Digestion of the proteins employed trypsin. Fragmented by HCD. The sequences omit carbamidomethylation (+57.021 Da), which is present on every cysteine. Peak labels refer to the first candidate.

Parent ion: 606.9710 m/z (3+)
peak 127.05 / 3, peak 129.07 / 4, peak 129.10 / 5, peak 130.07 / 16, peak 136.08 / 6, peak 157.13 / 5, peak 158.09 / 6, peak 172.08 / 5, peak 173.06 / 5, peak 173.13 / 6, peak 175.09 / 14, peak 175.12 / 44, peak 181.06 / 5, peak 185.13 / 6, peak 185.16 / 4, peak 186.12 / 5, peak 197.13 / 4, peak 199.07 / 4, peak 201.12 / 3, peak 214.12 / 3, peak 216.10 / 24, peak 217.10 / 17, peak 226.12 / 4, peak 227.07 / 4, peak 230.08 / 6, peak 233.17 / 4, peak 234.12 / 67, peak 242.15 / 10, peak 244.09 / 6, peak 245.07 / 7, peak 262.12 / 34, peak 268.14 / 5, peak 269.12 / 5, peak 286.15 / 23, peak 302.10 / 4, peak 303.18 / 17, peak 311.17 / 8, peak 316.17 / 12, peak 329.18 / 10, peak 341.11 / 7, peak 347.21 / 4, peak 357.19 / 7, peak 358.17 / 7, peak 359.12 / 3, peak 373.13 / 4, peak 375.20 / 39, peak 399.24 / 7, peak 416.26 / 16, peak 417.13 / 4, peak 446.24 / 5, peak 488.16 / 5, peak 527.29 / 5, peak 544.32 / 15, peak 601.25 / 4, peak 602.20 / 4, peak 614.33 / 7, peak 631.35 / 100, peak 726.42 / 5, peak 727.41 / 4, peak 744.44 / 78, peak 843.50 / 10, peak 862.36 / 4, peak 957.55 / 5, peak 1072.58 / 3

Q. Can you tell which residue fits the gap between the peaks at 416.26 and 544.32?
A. Gap: 128.06 | Match: glutamine (Q) | Residue mass: 128.06

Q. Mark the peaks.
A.
y1 +R 175.12
y2 +Q 303.18
y3 +I 416.26
y4 +Q 544.32
y5 +S 631.35
y6 +I 744.44
y7 +V 843.50
y8 +N 957.55
y9 +D 1072.58
b2 +NF 262.12
b3 +L 375.20
b4 +A 446.24
b8 862.36
y1-NH3 158.09
y2-NH3 286.15
y3-NH3 399.24
y4-NH3 527.29
y5-NH3 614.33
y6-H2O 726.42
y6-NH3 727.41
b3-NH3 358.17
a2 234.12
a3 347.21
AG internal 129.07
LA-CO internal 157.13
GD internal 173.06
IS-CO internal 173.13
LA internal 185.13
NV-CO internal 186.12
IS internal 201.12
NV internal 214.12
SQ internal 216.10
DN internal 230.08
QI internal 242.15
AGD internal 244.09
GDE internal 302.10
ISQ-H2O internal 311.17
ISQ internal 329.18
EDN-H2O internal 341.11
EDN internal 359.12
AGDE internal 373.13
GDED internal 417.13

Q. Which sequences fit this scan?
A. NFLAGDEDNVISQIQR
Assignment confidence: 0.99
Alternative assignments: none in contention